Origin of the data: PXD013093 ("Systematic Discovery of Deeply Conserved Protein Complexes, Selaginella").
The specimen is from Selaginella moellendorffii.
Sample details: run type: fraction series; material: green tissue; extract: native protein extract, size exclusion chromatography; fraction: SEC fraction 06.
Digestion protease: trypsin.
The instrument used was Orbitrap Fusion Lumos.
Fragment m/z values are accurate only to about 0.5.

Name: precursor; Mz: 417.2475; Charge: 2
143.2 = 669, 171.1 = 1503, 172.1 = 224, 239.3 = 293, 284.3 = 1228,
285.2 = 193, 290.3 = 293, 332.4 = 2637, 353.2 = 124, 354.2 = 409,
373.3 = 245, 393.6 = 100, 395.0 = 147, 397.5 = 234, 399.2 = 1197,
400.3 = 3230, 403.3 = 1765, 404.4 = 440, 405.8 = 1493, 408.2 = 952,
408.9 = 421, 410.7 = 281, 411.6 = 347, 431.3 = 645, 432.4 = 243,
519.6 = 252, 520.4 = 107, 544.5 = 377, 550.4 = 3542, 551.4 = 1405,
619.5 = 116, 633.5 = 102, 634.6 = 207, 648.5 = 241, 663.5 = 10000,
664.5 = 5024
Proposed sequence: AVLFIDR
Probability: 98%
Modifications: none; Chemical formula: C39H64N10O10; Precursor mass error: -0.3 ppm; Explained intensity: 76%; Bond coverage: 4 of 6; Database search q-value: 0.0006; Observed mass: 832.480 Da
Marked peaks: 290.3 is y2; 403.3 is y3; 550.4 is y4; 663.5 is y5; 332.4 is y5(2+); 171.1 is b2; 284.3 is b3; 431.3 is b4; 544.5 is b5; 143.2 is a2; 408.2 is p-18(2+); 404.4 is y3 isotope; 432.4 is b4 isotope; 551.4 is y4 isotope; 664.5 is y5 isotope